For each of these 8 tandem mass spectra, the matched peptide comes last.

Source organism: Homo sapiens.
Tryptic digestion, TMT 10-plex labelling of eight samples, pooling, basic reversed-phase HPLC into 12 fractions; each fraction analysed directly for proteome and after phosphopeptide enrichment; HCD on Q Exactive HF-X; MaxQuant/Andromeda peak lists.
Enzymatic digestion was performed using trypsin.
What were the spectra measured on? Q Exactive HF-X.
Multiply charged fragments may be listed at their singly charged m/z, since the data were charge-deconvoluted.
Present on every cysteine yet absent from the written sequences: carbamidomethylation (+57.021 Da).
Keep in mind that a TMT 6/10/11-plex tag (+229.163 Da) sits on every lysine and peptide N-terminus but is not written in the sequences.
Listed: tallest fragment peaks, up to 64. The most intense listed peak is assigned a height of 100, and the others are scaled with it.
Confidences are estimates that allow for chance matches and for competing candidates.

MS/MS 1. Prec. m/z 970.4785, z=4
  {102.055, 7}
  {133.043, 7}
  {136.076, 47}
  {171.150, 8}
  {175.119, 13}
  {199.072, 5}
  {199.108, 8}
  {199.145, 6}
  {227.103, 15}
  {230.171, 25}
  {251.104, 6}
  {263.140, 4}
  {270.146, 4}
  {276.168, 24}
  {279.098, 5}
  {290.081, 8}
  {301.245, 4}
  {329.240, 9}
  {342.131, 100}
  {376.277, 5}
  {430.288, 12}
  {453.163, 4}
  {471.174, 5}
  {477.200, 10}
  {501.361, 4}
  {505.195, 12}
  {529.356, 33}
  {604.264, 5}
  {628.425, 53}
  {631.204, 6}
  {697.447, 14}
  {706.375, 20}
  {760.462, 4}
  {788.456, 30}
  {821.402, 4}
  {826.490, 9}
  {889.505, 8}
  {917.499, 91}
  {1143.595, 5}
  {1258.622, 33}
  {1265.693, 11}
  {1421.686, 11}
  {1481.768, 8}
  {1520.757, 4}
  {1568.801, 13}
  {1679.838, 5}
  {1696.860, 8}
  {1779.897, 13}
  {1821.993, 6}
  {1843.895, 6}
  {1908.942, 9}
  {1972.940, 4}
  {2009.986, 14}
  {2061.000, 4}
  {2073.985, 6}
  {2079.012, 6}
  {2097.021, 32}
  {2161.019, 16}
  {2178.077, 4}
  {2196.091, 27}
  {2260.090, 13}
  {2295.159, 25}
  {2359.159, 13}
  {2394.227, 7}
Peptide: VTVVCEPEDYVVVSTEM[+15.9949]QSSESKDTSLETR
Chance of being right: 0.99
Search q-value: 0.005
Organism: Homo sapiens
Assignments: immonium E (102.055); immonium C(cam) (133.043); immonium Y (136.076); int VV-CO (171.150); y1 (175.119); int EP-CO (199.108); int VV (199.145); int EP (227.103); tag ion (230.171); int DY-CO (251.104); int YV (263.140); y2 (276.168); int DY (279.098); int CE (290.081); a1 (301.245); b1 (329.240); int PED (342.131); b2 (430.288); int EPED (471.174); a3 (501.361); int PEDY (505.195); b3 (529.356); int PEDYV (604.264); b4 (628.425); y6 (706.375); a5 (760.462); b5 (788.456); y7 (821.402); a6 (889.505); b6 (917.499); b8 (1143.595); b9 (1258.622); y9 (1265.693); b10 (1421.686); y11 (1481.768); b11 (1520.757); y12 (1568.801); y13-NH3 (1679.838); y13 (1696.860); y14-CH4SO (1779.897); y14 (1843.895); y15-CH4SO (1908.942); y15 (1972.940); y16-CH4SO (2009.986); y16 (2073.985); y17-CH4SO (2097.021); y17 (2161.019); y18-CH4SO (2196.091); y18 (2260.090); y19-CH4SO (2295.159); y19 (2359.159); y20-CH4SO (2394.227)

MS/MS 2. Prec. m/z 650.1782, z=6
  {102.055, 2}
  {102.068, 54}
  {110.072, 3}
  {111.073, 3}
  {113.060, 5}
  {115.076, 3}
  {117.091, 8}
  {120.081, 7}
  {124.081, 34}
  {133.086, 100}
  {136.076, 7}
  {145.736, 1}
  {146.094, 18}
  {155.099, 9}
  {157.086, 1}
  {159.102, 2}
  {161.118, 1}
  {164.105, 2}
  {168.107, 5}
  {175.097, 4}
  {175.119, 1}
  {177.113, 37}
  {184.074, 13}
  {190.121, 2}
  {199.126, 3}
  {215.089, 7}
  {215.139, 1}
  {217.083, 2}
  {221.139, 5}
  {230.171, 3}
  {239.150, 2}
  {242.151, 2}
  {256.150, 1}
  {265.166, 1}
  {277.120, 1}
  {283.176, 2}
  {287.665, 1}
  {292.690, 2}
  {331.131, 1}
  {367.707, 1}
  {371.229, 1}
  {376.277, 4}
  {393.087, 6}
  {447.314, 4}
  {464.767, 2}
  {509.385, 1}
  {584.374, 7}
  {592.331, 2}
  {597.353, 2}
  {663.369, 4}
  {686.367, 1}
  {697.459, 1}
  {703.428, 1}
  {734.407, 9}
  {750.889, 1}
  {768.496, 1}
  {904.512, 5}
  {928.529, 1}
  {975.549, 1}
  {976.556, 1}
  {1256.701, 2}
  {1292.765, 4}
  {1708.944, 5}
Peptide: FQSAAIGALQEASEAYLVGLFEDTNLCAIHAK
Chance of being right: 0.90
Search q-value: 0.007
Organism: Homo sapiens
Assignments: immonium E (102.055); immonium H (110.072); immonium F (120.081); immonium Y (136.076); tag ion (230.171); y3(2+) (292.690); y1 (376.277); y2 (447.314); y6(2+) (464.767); y3 (584.374); b3 (592.331); b4 (663.369); y10(2+) (686.367); y4 (697.459); b5 (734.407); y11(2+) (750.889); y5 (768.496); b7 (904.512); y6 (928.529); b8 (975.549); b8 isotope (976.556); y9 (1256.701)

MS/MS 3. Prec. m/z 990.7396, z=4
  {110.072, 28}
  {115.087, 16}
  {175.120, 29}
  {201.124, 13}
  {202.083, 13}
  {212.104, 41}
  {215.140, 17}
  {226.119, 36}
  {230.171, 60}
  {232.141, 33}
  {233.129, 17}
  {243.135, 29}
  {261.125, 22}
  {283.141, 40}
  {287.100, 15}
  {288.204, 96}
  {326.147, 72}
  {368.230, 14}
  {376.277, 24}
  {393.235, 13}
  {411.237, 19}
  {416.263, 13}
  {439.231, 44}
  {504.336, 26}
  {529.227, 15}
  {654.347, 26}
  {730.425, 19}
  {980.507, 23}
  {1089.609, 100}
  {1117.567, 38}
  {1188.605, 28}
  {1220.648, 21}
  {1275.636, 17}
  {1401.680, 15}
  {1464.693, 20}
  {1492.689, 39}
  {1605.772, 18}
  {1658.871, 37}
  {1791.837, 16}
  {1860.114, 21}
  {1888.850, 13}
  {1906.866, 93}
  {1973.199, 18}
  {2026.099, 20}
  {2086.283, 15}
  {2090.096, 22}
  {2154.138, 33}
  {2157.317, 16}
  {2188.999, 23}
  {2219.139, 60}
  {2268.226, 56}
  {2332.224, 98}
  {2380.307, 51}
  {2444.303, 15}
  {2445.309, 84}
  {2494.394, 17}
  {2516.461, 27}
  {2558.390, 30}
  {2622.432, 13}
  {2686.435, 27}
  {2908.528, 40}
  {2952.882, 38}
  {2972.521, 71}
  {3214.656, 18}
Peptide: YFNPTGAHASGCIGEDPQGIPNNLMPYVSQVAIGR
Chance of being right: 0.99
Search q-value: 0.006
Organism: Homo sapiens
Assignments: immonium H (110.072); y1 (175.120); tag ion (230.171); y2 (232.141); int PQG (283.141); int PNN (326.147); b1 (393.235); y4 (416.263); int IPNN (439.231); b3 (654.347); y7 (730.425); b7 (980.507); y10 (1089.609); b8 (1117.567); b9 (1188.605); y11 (1220.648); b10 (1275.636); a12 (1464.693); b12 (1492.689); b13 (1605.772); y15 (1658.871); b15 (1791.837); b16-H2O (1888.850); b16 (1906.866); b19 (2188.999)

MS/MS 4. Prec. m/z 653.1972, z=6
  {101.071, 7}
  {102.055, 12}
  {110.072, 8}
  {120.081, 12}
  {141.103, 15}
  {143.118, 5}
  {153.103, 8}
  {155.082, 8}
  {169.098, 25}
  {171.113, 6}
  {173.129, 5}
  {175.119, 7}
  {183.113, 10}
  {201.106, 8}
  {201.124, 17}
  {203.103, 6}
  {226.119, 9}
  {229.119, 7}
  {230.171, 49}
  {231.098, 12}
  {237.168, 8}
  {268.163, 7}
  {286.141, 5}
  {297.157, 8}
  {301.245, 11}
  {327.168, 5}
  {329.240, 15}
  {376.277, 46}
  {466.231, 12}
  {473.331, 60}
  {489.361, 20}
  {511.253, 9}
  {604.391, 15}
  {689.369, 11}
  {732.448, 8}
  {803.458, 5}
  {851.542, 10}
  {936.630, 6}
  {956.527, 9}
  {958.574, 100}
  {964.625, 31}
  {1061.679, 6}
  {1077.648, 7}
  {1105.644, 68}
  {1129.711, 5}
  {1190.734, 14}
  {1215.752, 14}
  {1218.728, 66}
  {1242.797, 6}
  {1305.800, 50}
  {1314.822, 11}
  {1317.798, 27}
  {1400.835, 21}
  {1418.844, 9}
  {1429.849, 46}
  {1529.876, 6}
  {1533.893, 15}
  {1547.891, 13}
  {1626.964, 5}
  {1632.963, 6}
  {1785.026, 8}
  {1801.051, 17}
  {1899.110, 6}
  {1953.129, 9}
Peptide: KYTLPPGVDPTQVSSSLSPEGTLTVEAPMPK
Chance of being right: 0.90
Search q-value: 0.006
Organism: Homo sapiens
Assignments: immonium Q (101.071); immonium E (102.055); tag ion (230.171); y2(2+) (237.168); int PTQ (327.168); y1 (376.277); int PPGVD (466.231); y2 (473.331); b3 (851.542); a4 (936.630); b4 (964.625); b5 (1061.679); b7 (1215.752); b8 (1314.822); b9 (1429.849)

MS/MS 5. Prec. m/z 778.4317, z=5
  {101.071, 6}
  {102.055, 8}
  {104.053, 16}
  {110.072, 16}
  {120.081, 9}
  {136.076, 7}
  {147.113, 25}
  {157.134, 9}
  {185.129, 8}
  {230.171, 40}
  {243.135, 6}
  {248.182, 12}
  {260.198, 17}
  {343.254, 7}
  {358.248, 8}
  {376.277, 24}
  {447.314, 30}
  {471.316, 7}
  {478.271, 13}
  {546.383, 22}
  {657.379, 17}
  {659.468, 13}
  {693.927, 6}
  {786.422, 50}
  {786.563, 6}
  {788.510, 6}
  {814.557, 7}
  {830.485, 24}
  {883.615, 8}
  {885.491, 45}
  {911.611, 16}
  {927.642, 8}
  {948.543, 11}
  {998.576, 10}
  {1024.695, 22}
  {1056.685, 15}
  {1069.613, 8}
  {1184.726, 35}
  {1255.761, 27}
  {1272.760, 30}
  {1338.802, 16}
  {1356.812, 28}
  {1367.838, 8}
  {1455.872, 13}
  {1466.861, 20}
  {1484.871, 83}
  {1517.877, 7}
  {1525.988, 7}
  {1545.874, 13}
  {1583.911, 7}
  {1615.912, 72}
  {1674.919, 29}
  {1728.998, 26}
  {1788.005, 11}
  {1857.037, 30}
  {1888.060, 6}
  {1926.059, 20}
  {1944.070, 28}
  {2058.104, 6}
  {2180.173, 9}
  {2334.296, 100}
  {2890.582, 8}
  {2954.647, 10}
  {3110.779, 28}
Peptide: IQADEVIAILDQEQQGKHELNINPKDEL
Chance of being right: 0.90
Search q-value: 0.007
Organism: Homo sapiens
Assignments: immonium Q (101.071); immonium E (102.055); immonium H (110.072); tag ion (230.171); y2-H2O (243.135); b1 (343.254); b2 (471.316); b4 (657.379); b5 (786.422); y5 (830.485); b6 (885.491); b7 (998.576); b8 (1069.613); y21 (2890.582)

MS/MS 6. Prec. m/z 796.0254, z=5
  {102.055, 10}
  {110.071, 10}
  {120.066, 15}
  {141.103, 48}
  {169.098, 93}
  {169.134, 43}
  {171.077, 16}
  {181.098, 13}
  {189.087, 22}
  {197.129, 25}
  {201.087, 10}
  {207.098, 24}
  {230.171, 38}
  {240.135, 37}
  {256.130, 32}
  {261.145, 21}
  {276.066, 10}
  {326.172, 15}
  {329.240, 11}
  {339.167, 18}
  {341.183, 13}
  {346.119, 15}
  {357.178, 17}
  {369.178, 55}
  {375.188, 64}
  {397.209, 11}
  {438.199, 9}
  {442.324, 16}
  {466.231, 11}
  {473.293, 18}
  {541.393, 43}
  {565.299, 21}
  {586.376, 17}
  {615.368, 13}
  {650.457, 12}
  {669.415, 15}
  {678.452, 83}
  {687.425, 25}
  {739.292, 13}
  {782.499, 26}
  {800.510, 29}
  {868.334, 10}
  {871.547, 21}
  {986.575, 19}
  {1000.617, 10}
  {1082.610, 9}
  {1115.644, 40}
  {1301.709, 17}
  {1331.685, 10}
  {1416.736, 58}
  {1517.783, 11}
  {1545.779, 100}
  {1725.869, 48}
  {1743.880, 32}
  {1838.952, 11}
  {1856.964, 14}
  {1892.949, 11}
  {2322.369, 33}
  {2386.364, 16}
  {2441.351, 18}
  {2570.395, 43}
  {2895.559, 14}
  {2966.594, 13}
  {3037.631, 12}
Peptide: VLVHPPQDGEDEPTLVQKEPVEAAPAAEPVPAST
Chance of being right: 0.99
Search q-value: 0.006
Organism: Homo sapiens
Assignments: y1-H2O (102.055); immonium H (110.071); y1 (120.066); int AP-CO (141.103); int AP (169.098); int PV-CO (169.134); y2-H2O (189.087); int PV (197.129); int EA (201.087); y2 (207.098); tag ion (230.171); int AAP (240.135); int PAS (256.130); int EPV (326.172); b1 (329.240); y4-H2O (357.178); int EAAP (369.178); y4 (375.188); int PVEA (397.209); int PPQD (438.199); b2 (442.324); int PAAEP (466.231); b3 (541.393); int PVEAAP (565.299); int QKE (615.368); a4 (650.457); b4 (678.452); b7 (1000.617); b8 (1115.644); b10 (1301.709); b11 (1416.736); a12 (1517.783); b12 (1545.779); b14-H2O (1725.869); b14 (1743.880); b15-H2O (1838.952); b15 (1856.964); b18 (2441.351); b19 (2570.395); b22 (2895.559); b23 (2966.594); b24 (3037.631)

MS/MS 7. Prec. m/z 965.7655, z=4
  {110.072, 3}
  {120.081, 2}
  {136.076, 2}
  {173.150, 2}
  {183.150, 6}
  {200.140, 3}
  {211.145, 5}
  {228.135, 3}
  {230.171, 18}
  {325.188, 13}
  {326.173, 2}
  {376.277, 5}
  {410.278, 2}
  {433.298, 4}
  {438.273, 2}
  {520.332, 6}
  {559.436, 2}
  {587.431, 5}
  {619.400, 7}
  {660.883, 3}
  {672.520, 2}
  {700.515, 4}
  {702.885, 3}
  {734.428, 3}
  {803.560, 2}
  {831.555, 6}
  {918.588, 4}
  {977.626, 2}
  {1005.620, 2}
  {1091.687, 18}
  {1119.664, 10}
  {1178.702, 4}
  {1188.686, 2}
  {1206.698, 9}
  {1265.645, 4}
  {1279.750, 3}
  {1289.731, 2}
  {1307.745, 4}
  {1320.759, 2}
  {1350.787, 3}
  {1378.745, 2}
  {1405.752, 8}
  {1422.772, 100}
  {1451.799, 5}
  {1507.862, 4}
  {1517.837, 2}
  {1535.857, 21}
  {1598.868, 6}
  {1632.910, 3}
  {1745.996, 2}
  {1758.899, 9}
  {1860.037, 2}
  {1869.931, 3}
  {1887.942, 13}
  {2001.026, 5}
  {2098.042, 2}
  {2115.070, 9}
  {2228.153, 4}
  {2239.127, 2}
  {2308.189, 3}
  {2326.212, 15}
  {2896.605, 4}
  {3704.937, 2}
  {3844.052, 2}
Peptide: KLMSSNSTDLPLNIECFMNDKDVSGK
Chance of being right: 0.99
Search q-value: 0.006
Organism: Homo sapiens
Assignments: immonium F (120.081); int LP-CO (183.150); int LN-CO (200.140); int LP (211.145); int LN (228.135); tag ion (230.171); int PLN (325.188); int DLP (326.173); y1 (376.277); y2 (433.298); int LPLN (438.273); y3 (520.332); a1 (559.436); b1 (587.431); y4 (619.400); y8(2+) (660.883); a2 (672.520); b2 (700.515); b9-H2O(2+) (702.885); y5 (734.428); a3 (803.560); b3 (831.555); b4 (918.588); a5 (977.626); b5 (1005.620); y6 (1091.687); b6 (1119.664); a7 (1178.702); b7-H2O (1188.686); b7 (1206.698); a8 (1279.750); b8-H2O (1289.731); b8 (1307.745); y8 (1320.759); b9-NH3 (1405.752); b9 (1422.772); y9 (1451.799); a10 (1507.862); b10-H2O (1517.837); b10 (1535.857); y10 (1598.868); b11 (1632.910); b12 (1745.996); y11 (1758.899); b13 (1860.037); y12-H2O (1869.931); y12 (1887.942); y13 (2001.026); y14-NH3 (2098.042); y14 (2115.070); y15 (2228.153); y16-NH3 (2308.189)

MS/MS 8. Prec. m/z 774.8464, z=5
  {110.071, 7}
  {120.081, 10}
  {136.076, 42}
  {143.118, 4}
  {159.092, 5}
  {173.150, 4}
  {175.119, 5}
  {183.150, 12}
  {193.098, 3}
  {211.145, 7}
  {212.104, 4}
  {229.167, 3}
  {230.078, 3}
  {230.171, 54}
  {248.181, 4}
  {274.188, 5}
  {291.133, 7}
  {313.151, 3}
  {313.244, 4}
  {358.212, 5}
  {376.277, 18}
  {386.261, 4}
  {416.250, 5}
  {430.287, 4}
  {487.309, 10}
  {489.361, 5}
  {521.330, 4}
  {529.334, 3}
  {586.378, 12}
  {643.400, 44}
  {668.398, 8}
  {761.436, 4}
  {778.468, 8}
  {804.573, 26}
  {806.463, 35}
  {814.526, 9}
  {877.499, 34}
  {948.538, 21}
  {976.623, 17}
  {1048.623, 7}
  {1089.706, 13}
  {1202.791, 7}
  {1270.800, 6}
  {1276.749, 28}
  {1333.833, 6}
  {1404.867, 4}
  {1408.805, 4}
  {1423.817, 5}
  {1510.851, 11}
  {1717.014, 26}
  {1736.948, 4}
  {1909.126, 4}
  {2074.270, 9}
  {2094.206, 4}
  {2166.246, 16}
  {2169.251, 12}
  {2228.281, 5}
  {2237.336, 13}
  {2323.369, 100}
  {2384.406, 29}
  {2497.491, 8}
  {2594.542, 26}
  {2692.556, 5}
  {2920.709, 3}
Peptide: SLGVGYAAVDNPIFYKPNTAMLLGDAKK
Chance of being right: 0.99
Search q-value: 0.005
Organism: Homo sapiens
Assignments: immonium F (120.081); immonium Y (136.076); int PI-CO (183.150); int PI (211.145); int NP (212.104); int DN (230.078); tag ion (230.171); int PNT (313.151); int PIF (358.212); y1 (376.277); b2 (430.287); b3 (487.309); int YK (521.330); b4 (586.378); b5 (643.400); int FYK (668.398); a6 (778.468); y3 (804.573); b6 (806.463); b7 (877.499); b8 (948.538); y5 (976.623); y6 (1089.706); y7 (1202.791); y8 (1333.833); y9 (1404.867); y12 (1717.014); y13 (2074.270); y14 (2237.336); y15 (2384.406); y16 (2497.491); y17 (2594.542)